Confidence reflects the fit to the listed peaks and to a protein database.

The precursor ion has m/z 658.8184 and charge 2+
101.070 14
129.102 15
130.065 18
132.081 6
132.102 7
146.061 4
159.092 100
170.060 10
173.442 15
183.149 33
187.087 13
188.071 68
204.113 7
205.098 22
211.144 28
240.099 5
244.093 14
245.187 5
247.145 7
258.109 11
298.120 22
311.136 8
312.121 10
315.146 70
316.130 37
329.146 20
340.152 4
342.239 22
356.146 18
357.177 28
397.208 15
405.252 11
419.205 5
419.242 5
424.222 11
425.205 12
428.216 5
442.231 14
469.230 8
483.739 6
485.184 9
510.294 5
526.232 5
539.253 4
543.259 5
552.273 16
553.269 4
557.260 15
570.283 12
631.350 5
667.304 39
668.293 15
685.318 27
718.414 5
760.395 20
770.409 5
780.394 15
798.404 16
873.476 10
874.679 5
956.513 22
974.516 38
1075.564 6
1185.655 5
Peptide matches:
#1 QEAIQDLWQW [confident]
Formula: C61H85N15O18; Calculated mass: 1315.6197 Da; Share of listed intensity explained: 49%; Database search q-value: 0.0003; Protein: Nucleophosmin (NPM1, P06748); Location: 281-290; Taxon: Homo sapiens; Observed mass: 1315.622 Da
Explained peaks:
101.070 14 a1
129.102 15 unassigned
130.065 18 unassigned
132.081 6 unassigned
132.102 7 unassigned
146.061 4 unassigned
159.092 100 imm W
170.060 10 unassigned
173.442 15 unassigned
183.149 33 unassigned
187.087 13 y1-H2O
188.071 68 unassigned
204.113 7 unassigned
205.098 22 y1
211.144 28 unassigned
240.099 5 b2-H2O
244.093 14 unassigned
245.187 5 unassigned
247.145 7 unassigned
258.109 11 b2
298.120 22 unassigned
311.136 8 b3-H2O
312.121 10 b3-NH3
315.146 70 y2-H2O
316.130 37 y2-NH3
329.146 20 b3
340.152 4 unassigned
342.239 22 unassigned
356.146 18 unassigned
357.177 28 int. IQD
397.208 15 unassigned
405.252 11 unassigned
419.205 5 unassigned
419.242 5 unassigned
424.222 11 b4-H2O
425.205 12 b4-NH3
428.216 5 int. AIQD
442.231 14 b4
469.230 8 unassigned
483.739 6 unassigned
485.184 9 unassigned
510.294 5 unassigned
526.232 5 unassigned
539.253 4 unassigned
543.259 5 int. QDLW
552.273 16 unassigned
553.269 4 b5-NH3
557.260 15 unassigned
570.283 12 unassigned
631.350 5 unassigned
667.304 39 b6-H2O
668.293 15 b6-NH3
685.318 27 b6
718.414 5 unassigned
760.395 20 unassigned
770.409 5 a7
780.394 15 b7-H2O
798.404 16 b7
873.476 10 unassigned
874.679 5 unassigned
956.513 22 unassigned
974.516 38 unassigned
1075.564 6 unassigned
1185.655 5 unassigned
Likely interfering peptide: KIYPEEITPLL (2+), giving y1 132.10, y2 245.19, y3 342.24, b3 405.25, b5 631.35, b6 760.40, b7 873.48, b8 974.52

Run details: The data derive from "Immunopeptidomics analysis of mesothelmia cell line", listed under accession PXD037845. The specimen is from Homo sapiens. The spectra come from peptides that were not subjected to protease digestion. The mass spectrometer was Orbitrap Fusion.